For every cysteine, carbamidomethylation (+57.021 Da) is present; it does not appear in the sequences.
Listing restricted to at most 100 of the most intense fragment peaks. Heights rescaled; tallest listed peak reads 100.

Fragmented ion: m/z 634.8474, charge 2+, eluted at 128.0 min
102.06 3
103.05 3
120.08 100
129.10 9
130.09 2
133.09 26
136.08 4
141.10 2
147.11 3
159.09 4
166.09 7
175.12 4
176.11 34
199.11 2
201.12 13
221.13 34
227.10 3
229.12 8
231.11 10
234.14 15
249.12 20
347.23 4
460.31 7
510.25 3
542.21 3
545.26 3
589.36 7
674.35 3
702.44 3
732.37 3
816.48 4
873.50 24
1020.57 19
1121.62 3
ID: FTFGNIELISK (confidence 99%)
Formula: C60H93N13O17; Theoretical neutral mass: 1267.6812 Da; Precursor mass error: -0.8 ppm; Share of listed intensity explained: 72%; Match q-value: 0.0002; Observed mass: 1267.680 Da
Interpreted peaks: 147.11 y(1), 234.14 y(2), 347.23 y(3), 460.31 y(4), 589.36 y(5), 702.44 y(6), 816.48 y(7), 873.50 y(8), 1020.57 y(9), 1121.62 y(10), 249.12 b(2), 129.10 y(1)-H2O, 130.09 y(1)-NH3, 231.11 b(2)-H2O, 221.13 a(2), 201.12 IS internal, 102.06 imm. E, 120.08 imm. F

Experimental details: Proteins were subjected to digestion with trypsin. The instrument in this experiment was Q Exactive HF; ions were fragmented by HCD.